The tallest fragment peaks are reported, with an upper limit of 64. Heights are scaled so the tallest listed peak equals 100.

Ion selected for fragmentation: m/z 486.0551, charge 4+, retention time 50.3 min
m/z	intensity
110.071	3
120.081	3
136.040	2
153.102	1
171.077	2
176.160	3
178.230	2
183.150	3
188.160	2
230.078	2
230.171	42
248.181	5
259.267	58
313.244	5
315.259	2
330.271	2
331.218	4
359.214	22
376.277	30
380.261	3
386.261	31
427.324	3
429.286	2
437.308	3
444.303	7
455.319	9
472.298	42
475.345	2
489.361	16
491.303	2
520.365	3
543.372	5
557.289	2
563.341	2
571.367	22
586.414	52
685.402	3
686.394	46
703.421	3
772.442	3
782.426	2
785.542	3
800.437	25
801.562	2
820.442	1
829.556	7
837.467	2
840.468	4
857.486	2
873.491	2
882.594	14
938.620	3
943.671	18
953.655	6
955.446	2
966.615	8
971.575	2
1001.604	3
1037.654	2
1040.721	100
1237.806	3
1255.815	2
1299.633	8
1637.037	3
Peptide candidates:
1. [TMT6plex]-ELVDNTPK[TMT6plex]PLK[TMT6plex] - 0.99
Error: -0.1 ppm
Matched peaks:
110.071	3	unassigned
120.081	3	unassigned
136.040	2	unassigned
153.102	1	unassigned
171.077	2	unassigned
176.160	3	unassigned
178.230	2	unassigned
183.150	3	unassigned
188.160	2	unassigned
230.078	2	internal-DN
230.171	42	intact tag
248.181	5	unassigned
259.267	58	unassigned
313.244	5	unassigned
315.259	2	unassigned
330.271	2	unassigned
331.218	4	a1
359.214	22	b1
376.277	30	y1
380.261	3	unassigned
386.261	31	unassigned
427.324	3	internal-PK[TMT6plex]-CO
429.286	2	unassigned
437.308	3	unassigned
444.303	7	a2
455.319	9	internal-PK[TMT6plex]
472.298	42	b2
475.345	2	unassigned
489.361	16	y2
491.303	2	unassigned
520.365	3	unassigned
543.372	5	a3
557.289	2	unassigned
563.341	2	unassigned
571.367	22	b3
586.414	52	y3
685.402	3	unassigned
686.394	46	b4
703.421	3	unassigned
772.442	3	a5
782.426	2	b5-H2O
785.542	3	unassigned
800.437	25	b5
801.562	2	unassigned
820.442	1	unassigned
829.556	7	unassigned
837.467	2	unassigned
840.468	4	unassigned
857.486	2	unassigned
873.491	2	unassigned
882.594	14	unassigned
938.620	3	unassigned
943.671	18	y4
953.655	6	unassigned
955.446	2	unassigned
966.615	8	unassigned
971.575	2	unassigned
1001.604	3	unassigned
1037.654	2	unassigned
1040.721	100	y5
1237.806	3	y7-H2O
1255.815	2	y7
1299.633	8	unassigned
1637.037	3	unassigned

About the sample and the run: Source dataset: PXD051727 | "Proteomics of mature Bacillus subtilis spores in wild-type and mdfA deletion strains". The sample analysed here came from Bacillus subtilis PY79. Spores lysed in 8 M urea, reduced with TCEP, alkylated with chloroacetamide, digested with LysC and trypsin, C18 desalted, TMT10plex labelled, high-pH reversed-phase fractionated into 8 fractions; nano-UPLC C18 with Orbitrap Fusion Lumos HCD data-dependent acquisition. Experimental condition: strain: PY79; material: mature spores; extract: high pH reversed-phase peptide fraction; fraction: 5. The enzyme used for digestion was trypsin.